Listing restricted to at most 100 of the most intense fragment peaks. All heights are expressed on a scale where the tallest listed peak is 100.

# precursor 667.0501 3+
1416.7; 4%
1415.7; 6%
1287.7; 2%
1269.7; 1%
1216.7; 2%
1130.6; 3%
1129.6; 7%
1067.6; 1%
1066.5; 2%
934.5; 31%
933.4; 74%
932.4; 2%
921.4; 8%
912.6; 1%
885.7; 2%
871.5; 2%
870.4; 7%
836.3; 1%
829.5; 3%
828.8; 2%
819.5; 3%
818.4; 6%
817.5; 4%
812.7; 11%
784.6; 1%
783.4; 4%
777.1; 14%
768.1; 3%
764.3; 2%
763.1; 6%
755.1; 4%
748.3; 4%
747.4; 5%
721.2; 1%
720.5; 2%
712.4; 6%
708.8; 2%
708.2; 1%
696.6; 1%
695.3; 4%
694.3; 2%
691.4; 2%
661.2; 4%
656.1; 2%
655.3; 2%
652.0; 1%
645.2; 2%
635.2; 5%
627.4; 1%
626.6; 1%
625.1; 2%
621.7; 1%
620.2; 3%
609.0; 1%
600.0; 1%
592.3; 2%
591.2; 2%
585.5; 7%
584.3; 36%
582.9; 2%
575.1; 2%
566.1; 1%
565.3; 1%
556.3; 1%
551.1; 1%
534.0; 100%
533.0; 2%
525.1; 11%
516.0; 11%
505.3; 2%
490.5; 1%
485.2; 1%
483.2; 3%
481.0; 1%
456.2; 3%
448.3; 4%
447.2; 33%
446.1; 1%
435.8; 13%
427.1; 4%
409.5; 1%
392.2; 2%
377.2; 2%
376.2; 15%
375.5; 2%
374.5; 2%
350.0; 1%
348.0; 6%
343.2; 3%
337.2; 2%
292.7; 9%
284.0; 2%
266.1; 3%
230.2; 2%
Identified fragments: y1 +K(+229.16) at 376.2; y2 +A at 447.2; y4 +QH at 712.4; y5 +A at 783.4; y5 2+ at 392.2; y6 +S at 870.4; y6 2+ at 435.8; y8 2+ +PV at 534.0; b1 +(+229.16)-L at 343.2; b2 +L at 456.2; b4 +QY at 747.4; b5 +A at 818.4; b6 +D at 933.4; b7 2+ +P at 516.0; b8 +V at 1129.6; b12 2+ at 777.1; b13 2+ +A at 812.7; y4-NH3 at 695.3; y3 2+ or b3 2+ at 292.7; y8-H2O 2+ or y8-NH3 2+ at 525.1; y3 or b3 at 584.3; y1 iso1 at 377.2; y2 iso1 at 448.3; y5 iso1 at 784.6; b5 iso1 at 819.5; y6 iso1 at 871.5; b6 iso1 at 934.5; b8 iso1 at 1130.6
Ranking:
1) (+229.16)-LLQYADPVSAQHAK(+229.16) [firm]
Formula: C85[13C]8H149N21[15N]2O25 | Calculated monoisotopic mass: 1998.1304 Da | Error: -1.0 ppm | Matched intensity: 73% | Source protein: Polypyrimidine tract-binding protein 1 (PTBP1, P26599) | Residues: 225-238 | Termini: one end was not made by the enzyme

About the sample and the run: Organism: Homo sapiens. Sample conditions: material: nuclear lysate; extract: streptavidin enrichment of biotin-tagged chromatin proteins. Cleavage enzyme: trypsin. Fragmentation was carried out by CID, with LTQ Orbitrap as the instrument. Fragment tolerance: 0.5 m/z.